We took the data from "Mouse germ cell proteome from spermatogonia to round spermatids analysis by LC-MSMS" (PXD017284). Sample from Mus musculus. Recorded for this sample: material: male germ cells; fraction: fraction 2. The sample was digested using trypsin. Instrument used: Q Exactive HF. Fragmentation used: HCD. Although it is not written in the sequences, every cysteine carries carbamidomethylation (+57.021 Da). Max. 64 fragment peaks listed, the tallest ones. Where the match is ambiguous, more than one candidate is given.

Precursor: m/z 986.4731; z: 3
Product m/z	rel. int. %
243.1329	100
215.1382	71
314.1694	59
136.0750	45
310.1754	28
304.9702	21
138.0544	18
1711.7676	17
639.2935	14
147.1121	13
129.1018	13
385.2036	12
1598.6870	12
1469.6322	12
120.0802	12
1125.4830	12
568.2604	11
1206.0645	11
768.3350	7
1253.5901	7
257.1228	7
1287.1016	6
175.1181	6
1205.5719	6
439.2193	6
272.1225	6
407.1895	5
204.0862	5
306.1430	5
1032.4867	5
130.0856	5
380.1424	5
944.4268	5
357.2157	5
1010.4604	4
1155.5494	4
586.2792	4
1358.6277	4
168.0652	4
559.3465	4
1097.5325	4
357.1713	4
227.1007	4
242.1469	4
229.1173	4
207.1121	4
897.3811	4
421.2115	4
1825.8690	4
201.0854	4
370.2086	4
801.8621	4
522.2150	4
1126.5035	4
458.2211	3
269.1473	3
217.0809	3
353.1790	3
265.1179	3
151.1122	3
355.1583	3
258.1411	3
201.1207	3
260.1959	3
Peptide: LEAAYTDLQQILESEKDLEEAEEYK
Conf.: 0.99
Modified residues: none; Chemical formula: C129H201N29O50; Theoretical neutral mass: 2956.4077 Da; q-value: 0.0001; Protein match: Tubulin-specific chaperone A (Tbca, P48428); Neutral mass: 2956.397 Da; Residues the ladder does not order: L1-E2, T6-D7, L8-I11, S14-E15
Labelled peaks: 129.1018 y(1)-H2O, 130.0856 y(1)-NH3, 136.0750 immonium Y, 147.1121 y(1), 201.0854 internal EA, 201.1207 internal DL-CO, 215.1382 a(2), 217.0809 internal TD, 229.1173 internal DL, 242.1469 internal LQ, 243.1329 b(2), 257.1228 internal QQ, 258.1411 internal EK, 265.1179 internal YT, 272.1225 internal EAA, 306.1430 internal AAY, 310.1754 y(2), 314.1694 b(3), 370.2086 internal LQQ, 380.1424 internal YTD, 385.2036 b(4), 407.1895 internal AAYT, 421.2115 y(3)-H2O, 439.2193 y(3), 458.2211 internal TDLQ, 568.2604 y(4), 639.2935 y(5), 768.3350 y(6), 897.3811 y(7), 1010.4604 y(8), 1032.4867 y(17)-NH3++, 1097.5325 y(18)++, 1125.4830 y(9), 1205.5719 y(20)++, 1206.0645 y(20)++ isotope, 1253.5901 y(10), 1287.1016 y(21)++, 1469.6322 y(12), 1598.6870 y(13), 1711.7676 y(14)